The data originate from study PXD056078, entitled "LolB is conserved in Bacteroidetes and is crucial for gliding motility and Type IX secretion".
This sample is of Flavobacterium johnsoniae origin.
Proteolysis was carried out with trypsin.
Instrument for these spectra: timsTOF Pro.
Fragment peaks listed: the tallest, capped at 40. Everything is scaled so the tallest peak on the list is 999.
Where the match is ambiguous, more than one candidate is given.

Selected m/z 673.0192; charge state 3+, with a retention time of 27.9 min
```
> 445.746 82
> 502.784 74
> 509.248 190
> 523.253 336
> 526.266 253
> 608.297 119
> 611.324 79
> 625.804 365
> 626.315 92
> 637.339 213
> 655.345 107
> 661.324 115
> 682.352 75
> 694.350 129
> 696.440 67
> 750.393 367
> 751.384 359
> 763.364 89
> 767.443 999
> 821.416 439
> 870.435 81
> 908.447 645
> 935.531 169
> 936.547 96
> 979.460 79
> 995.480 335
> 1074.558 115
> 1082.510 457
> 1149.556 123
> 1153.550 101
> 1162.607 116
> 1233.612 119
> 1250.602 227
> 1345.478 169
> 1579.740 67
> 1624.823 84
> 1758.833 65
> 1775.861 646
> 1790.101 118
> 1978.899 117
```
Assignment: LKPVSGNAPASSSANLFDNK
Certainty: very high, 99%
Chemical formula: C87H141N25O30; Calculated mass: 2016.0276 Da; Error: +4.0 ppm; Intensity explained: 65%; Bond coverage: 10 of 19; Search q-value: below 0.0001; Precursor neutral mass: 2016.036 Da
Ions assigned: b11-H2O 2+ at 502.784; y4 at 523.253; int PVSGNA at 526.266; y12 2+ at 625.804; y13 2+ at 661.324; b15-H2O 2+ at 682.352; b8 at 767.443; y7 at 821.416; b18-NH3 2+ at 870.435; y8 at 908.447; b10 at 935.531; y9 at 995.480; y10 at 1082.510; y11 at 1153.550; y12 at 1250.602; y16 at 1579.740; b17-NH3 at 1624.823; y18-NH3 at 1758.833; y18 at 1775.861